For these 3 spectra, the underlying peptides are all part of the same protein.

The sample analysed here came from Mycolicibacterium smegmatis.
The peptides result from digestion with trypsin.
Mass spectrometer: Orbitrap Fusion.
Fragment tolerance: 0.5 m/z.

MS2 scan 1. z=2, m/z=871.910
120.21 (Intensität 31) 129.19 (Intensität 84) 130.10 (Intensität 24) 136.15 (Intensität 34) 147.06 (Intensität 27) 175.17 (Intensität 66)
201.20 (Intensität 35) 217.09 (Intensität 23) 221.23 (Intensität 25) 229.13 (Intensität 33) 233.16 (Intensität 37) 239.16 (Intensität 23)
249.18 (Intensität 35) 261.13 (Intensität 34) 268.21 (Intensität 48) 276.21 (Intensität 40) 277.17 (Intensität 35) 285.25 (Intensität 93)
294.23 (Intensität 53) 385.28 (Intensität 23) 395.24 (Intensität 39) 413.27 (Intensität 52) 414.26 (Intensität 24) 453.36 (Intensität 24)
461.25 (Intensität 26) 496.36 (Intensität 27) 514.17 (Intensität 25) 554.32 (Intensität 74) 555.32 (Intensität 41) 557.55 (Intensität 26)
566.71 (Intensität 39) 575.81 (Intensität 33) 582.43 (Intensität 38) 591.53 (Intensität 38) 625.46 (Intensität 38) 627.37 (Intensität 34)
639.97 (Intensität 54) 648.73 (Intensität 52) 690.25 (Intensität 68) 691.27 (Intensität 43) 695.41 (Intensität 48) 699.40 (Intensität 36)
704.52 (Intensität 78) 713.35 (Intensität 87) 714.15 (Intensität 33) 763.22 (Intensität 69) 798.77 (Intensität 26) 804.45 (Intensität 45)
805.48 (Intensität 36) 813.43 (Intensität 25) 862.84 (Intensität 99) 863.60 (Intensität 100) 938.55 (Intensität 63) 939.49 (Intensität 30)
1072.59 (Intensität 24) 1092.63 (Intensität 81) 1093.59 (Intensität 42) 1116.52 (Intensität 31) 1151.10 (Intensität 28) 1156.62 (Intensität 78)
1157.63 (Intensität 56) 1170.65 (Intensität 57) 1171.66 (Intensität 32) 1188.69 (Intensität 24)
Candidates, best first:
1. KFHTLWSGDHSEVEA (99%)
Marked peaks:
120.21 (Intensität 31)[imm F] 129.19 (Intensität 84)[none] 130.10 (Intensität 24)[none] 136.15 (Intensität 34)[none] 147.06 (Intensität 27)[none] 175.17 (Intensität 66)[none]
201.20 (Intensität 35)[none] 217.09 (Intensität 23)[none] 221.23 (Intensität 25)[none] 229.13 (Intensität 33)[none] 233.16 (Intensität 37)[none] 239.16 (Intensität 23)[none]
249.18 (Intensität 35)[none] 261.13 (Intensität 34)[none] 268.21 (Intensität 48)[none] 276.21 (Intensität 40)[b2] 277.17 (Intensität 35)[none] 285.25 (Intensität 93)[none]
294.23 (Intensität 53)[none] 385.28 (Intensität 23)[a3] 395.24 (Intensität 39)[b3-18] 413.27 (Intensität 52)[b3] 414.26 (Intensität 24)[none] 453.36 (Intensität 24)[none]
461.25 (Intensität 26)[none] 496.36 (Intensität 27)[b4-18] 514.17 (Intensität 25)[b4] 554.32 (Intensität 74)[none] 555.32 (Intensität 41)[none] 557.55 (Intensität 26)[none]
566.71 (Intensität 39)[none] 575.81 (Intensität 33)[none] 582.43 (Intensität 38)[none] 591.53 (Intensität 38)[none] 625.46 (Intensität 38)[none] 627.37 (Intensität 34)[b5]
639.97 (Intensität 54)[none] 648.73 (Intensität 52)[none] 690.25 (Intensität 68)[none] 691.27 (Intensität 43)[none] 695.41 (Intensität 48)[none] 699.40 (Intensität 36)[none]
704.52 (Intensität 78)[none] 713.35 (Intensität 87)[none] 714.15 (Intensität 33)[none] 763.22 (Intensität 69)[none] 798.77 (Intensität 26)[y14-18(2+)] 804.45 (Intensität 45)[none]
805.48 (Intensität 36)[none] 813.43 (Intensität 25)[b6] 862.84 (Intensität 99)[precursor-18(2+)] 863.60 (Intensität 100)[none] 938.55 (Intensität 63)[none] 939.49 (Intensität 30)[none]
1072.59 (Intensität 24)[b9] 1092.63 (Intensität 81)[none] 1093.59 (Intensität 42)[none] 1116.52 (Intensität 31)[y10] 1151.10 (Intensität 28)[none] 1156.62 (Intensität 78)[none]
1157.63 (Intensität 56)[none] 1170.65 (Intensität 57)[none] 1171.66 (Intensität 32)[none] 1188.69 (Intensität 24)[none]

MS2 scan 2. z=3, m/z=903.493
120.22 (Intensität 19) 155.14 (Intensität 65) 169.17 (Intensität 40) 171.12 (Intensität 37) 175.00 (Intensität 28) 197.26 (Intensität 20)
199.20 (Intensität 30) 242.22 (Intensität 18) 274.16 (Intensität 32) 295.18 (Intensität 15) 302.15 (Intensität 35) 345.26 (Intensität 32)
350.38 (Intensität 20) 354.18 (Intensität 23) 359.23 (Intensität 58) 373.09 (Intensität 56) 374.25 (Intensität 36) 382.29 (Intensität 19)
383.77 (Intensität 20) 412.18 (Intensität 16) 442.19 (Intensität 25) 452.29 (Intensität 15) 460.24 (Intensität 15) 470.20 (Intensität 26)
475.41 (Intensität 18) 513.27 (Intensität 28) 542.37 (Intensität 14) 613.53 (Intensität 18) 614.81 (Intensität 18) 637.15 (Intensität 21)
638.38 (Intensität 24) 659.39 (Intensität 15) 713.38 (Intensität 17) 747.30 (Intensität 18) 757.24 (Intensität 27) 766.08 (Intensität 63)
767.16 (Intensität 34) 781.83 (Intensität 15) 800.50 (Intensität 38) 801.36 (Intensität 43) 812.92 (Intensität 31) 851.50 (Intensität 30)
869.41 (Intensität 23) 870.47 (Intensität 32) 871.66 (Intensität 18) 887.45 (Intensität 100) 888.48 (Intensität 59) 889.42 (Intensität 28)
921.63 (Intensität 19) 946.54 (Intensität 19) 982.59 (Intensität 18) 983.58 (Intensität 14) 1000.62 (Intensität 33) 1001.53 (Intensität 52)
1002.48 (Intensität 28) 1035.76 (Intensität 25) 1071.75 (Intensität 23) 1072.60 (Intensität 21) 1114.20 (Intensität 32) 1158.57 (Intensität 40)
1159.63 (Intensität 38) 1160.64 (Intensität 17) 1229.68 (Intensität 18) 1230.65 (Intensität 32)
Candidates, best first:
1. VVVTATQLGIPVPGFASALSYYDALR (99%)
Marked peaks:
120.22 (Intensität 19)[imm F] 155.14 (Intensität 65)[none] 169.17 (Intensität 40)[none] 171.12 (Intensität 37)[a2] 175.00 (Intensität 28)[y1] 197.26 (Intensität 20)[none]
199.20 (Intensität 30)[b2] 242.22 (Intensität 18)[none] 274.16 (Intensität 32)[none] 295.18 (Intensität 15)[none] 302.15 (Intensität 35)[none] 345.26 (Intensität 32)[none]
350.38 (Intensität 20)[none] 354.18 (Intensität 23)[none] 359.23 (Intensität 58)[y3] 373.09 (Intensität 56)[none] 374.25 (Intensität 36)[none] 382.29 (Intensität 19)[none]
383.77 (Intensität 20)[none] 412.18 (Intensität 16)[none] 442.19 (Intensität 25)[none] 452.29 (Intensität 15)[b5-18] 460.24 (Intensität 15)[none] 470.20 (Intensität 26)[b5]
475.41 (Intensität 18)[none] 513.27 (Intensität 28)[none] 542.37 (Intensität 14)[none] 613.53 (Intensität 18)[none] 614.81 (Intensität 18)[none] 637.15 (Intensität 21)[y5]
638.38 (Intensität 24)[b13(2+)] 659.39 (Intensität 15)[none] 713.38 (Intensität 17)[none] 747.30 (Intensität 18)[none] 757.24 (Intensität 27)[none] 766.08 (Intensität 63)[y14(2+)]
767.16 (Intensität 34)[none] 781.83 (Intensität 15)[none] 800.50 (Intensität 38)[y6] 801.36 (Intensität 43)[none] 812.92 (Intensität 31)[none] 851.50 (Intensität 30)[b9-18]
869.41 (Intensität 23)[b9 or y7-18] 870.47 (Intensität 32)[none] 871.66 (Intensität 18)[none] 887.45 (Intensität 100)[y7] 888.48 (Intensität 59)[y7 iso1] 889.42 (Intensität 28)[none]
921.63 (Intensität 19)[none] 946.54 (Intensität 19)[none] 982.59 (Intensität 18)[b10 or y8-18] 983.58 (Intensität 14)[none] 1000.62 (Intensität 33)[y8] 1001.53 (Intensität 52)[none]
1002.48 (Intensität 28)[none] 1035.76 (Intensität 25)[none] 1071.75 (Intensität 23)[y9] 1072.60 (Intensität 21)[none] 1114.20 (Intensität 32)[none] 1158.57 (Intensität 40)[y10]
1159.63 (Intensität 38)[none] 1160.64 (Intensität 17)[none] 1229.68 (Intensität 18)[y11] 1230.65 (Intensität 32)[none]

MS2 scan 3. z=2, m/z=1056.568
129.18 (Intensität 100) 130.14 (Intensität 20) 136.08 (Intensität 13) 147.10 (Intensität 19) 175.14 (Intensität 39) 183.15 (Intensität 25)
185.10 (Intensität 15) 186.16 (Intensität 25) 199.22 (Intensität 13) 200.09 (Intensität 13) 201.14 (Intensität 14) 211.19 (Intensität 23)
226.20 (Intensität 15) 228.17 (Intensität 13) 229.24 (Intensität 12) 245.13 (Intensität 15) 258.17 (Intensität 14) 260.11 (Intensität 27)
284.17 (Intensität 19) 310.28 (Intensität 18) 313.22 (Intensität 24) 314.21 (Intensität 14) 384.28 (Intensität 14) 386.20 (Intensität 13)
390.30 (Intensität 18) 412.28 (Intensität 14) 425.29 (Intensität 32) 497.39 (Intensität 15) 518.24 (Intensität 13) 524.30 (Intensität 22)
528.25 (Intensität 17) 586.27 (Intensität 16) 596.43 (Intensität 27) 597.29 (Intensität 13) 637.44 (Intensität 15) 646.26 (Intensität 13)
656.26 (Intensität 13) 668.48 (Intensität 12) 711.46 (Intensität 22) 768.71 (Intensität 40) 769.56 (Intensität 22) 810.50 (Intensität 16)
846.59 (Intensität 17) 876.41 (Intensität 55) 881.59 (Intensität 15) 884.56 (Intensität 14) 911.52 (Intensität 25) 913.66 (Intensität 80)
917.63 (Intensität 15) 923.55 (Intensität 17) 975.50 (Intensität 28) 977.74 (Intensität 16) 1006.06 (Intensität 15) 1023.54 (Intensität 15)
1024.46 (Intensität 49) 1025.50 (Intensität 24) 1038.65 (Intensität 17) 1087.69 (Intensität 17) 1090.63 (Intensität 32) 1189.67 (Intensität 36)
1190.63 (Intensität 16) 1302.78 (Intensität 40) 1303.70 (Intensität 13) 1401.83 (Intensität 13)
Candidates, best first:
1. TGKPLVDVIVDEAEQKGTGR (99%)
Marked peaks:
129.18 (Intensität 100)[none] 130.14 (Intensität 20)[none] 136.08 (Intensität 13)[none] 147.10 (Intensität 19)[none] 175.14 (Intensität 39)[y1] 183.15 (Intensität 25)[none]
185.10 (Intensität 15)[none] 186.16 (Intensität 25)[none] 199.22 (Intensität 13)[none] 200.09 (Intensität 13)[none] 201.14 (Intensität 14)[none] 211.19 (Intensität 23)[none]
226.20 (Intensität 15)[none] 228.17 (Intensität 13)[none] 229.24 (Intensität 12)[none] 245.13 (Intensität 15)[none] 258.17 (Intensität 14)[none] 260.11 (Intensität 27)[none]
284.17 (Intensität 19)[none] 310.28 (Intensität 18)[none] 313.22 (Intensität 24)[none] 314.21 (Intensität 14)[none] 384.28 (Intensität 14)[b4] 386.20 (Intensität 13)[none]
390.30 (Intensität 18)[y4] 412.28 (Intensität 14)[none] 425.29 (Intensität 32)[none] 497.39 (Intensität 15)[b5] 518.24 (Intensität 13)[y5] 524.30 (Intensität 22)[none]
528.25 (Intensität 17)[none] 586.27 (Intensität 16)[none] 596.43 (Intensität 27)[b6] 597.29 (Intensität 13)[b6 iso1] 637.44 (Intensität 15)[none] 646.26 (Intensität 13)[y6]
656.26 (Intensität 13)[none] 668.48 (Intensität 12)[none] 711.46 (Intensität 22)[b7] 768.71 (Intensität 40)[none] 769.56 (Intensität 22)[none] 810.50 (Intensität 16)[b8]
846.59 (Intensität 17)[y8] 876.41 (Intensität 55)[none] 881.59 (Intensität 15)[none] 884.56 (Intensität 14)[none] 911.52 (Intensität 25)[none] 913.66 (Intensität 80)[y17(2+)]
917.63 (Intensität 15)[none] 923.55 (Intensität 17)[b9] 975.50 (Intensität 28)[y9] 977.74 (Intensität 16)[y18(2+)] 1006.06 (Intensität 15)[y19(2+)] 1023.54 (Intensität 15)[none]
1024.46 (Intensität 49)[none] 1025.50 (Intensität 24)[none] 1038.65 (Intensität 17)[none] 1087.69 (Intensität 17)[none] 1090.63 (Intensität 32)[y10] 1189.67 (Intensität 36)[y11]
1190.63 (Intensität 16)[y11 iso1] 1302.78 (Intensität 40)[y12] 1303.70 (Intensität 13)[y12 iso1] 1401.83 (Intensität 13)[y13]

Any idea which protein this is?
6-phosphogluconate dehydrogenase, decarboxylating (gnd, A0QYE7).

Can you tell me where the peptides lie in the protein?
TGKPLVDVIVDEAEQKGTGR (256-275), VVVTATQLGIPVPGFASALSYYDALR (418-443), KFHTLWSGDHSEVEA (474-488).

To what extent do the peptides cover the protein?
61/488 residues (12%).